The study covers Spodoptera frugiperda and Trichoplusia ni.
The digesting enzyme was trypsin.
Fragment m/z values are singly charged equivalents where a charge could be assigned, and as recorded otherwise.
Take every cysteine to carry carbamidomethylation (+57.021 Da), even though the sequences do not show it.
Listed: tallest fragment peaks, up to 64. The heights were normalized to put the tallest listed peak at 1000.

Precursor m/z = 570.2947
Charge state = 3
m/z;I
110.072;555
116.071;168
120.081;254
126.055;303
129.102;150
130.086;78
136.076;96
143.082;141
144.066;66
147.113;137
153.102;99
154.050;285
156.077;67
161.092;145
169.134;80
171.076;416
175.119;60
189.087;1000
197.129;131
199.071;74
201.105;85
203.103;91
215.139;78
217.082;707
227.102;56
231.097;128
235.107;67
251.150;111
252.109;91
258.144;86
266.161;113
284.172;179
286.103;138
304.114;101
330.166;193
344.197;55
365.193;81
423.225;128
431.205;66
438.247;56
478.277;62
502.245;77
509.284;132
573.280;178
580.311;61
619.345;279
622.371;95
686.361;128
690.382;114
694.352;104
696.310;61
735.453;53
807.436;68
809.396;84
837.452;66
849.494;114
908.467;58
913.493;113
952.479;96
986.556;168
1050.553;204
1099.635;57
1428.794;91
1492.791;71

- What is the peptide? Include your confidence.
  1. SESEILHNILAAM[Oxidation]HK - 0.99

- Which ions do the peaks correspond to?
  189.087 → a2
217.082 → b2
110.072 → imm. H
1050.553 → y9
330.166 → internal-SEI
284.172 → y2
573.280 → y5
986.556 → y9-CH4SO
129.102 → y1-H2O
143.082 → internal-AA
286.103 → b3-H2O
147.113 → y1
509.284 → y5-CH4SO
686.361 → y6
849.494 → y8-CH4SO
266.161 → y2-H2O
913.493 → y8
251.150 → internal-LH
304.114 → b3
622.371 → y6-CH4SO
1428.794 → y13-CH4SO
252.109 → internal-HN
365.193 → internal-LHN
130.086 → y1-NH3
502.245 → y4
199.071 → b2-H2O
1492.791 → y13
431.205 → y3
478.277 → internal-ILHN
1099.635 → y10-CH4SO
438.247 → y4-CH4SO
735.453 → y7-CH4SO

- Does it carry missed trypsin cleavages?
  None.

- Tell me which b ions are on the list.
  b2 and b3.

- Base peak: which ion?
  m/z 189.087 is identified as a2, representing the first 2 residues (SE), charge 1+, minus CO.

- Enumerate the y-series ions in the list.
  y1, y2, y3, y4, y5, y6, y8, y9 and y13.